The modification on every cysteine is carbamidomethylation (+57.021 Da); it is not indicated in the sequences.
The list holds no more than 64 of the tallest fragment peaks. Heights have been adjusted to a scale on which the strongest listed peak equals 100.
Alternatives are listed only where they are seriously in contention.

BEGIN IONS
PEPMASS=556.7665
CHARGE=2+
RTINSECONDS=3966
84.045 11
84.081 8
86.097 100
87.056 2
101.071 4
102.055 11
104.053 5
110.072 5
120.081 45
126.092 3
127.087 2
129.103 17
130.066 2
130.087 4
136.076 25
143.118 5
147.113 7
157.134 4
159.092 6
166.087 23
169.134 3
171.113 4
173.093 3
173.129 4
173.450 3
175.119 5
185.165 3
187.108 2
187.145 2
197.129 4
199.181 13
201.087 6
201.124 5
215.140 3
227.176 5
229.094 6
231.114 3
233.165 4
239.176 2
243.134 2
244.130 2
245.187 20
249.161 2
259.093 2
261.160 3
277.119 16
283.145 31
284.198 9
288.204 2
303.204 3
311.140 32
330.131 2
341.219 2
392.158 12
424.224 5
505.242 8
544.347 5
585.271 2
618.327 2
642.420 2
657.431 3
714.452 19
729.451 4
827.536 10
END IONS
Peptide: NNYLIAEEF
Match confidence: fairly confident
Next best: -
Modifications: none
Elemental formula: C51H73N11O17
Calculated mass: 1111.5186 Da
Bond coverage: 5 of 8
Fragment ions: 84.05 imm(E-18), 86.10 imm(L/I), 87.06 a1, 102.06 imm(E), 120.08 imm(F), 136.08 imm(Y), 166.09 y1, 173.09 internal AE-28, 199.18 internal LI-28, 201.09 internal AE, 227.18 internal LI, 229.09 b2, 259.09 internal EE, 277.12 y2-18, 330.13 internal AEE, 392.16 b3, 505.24 b4, 618.33 b5

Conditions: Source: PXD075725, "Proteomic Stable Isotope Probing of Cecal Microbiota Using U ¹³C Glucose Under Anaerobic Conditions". Experimental condition: organism: mouse cecal microbiota; treatment: 100% U-13C glucose labelling; medium: deoxygenated M9 medium with 0.3 g/L sodium thioglycolate; setting: anaerobic incubation. Peptides were produced with trypsin as the protease. Instrument = Orbitrap Fusion Lumos; fragmentation = HCD.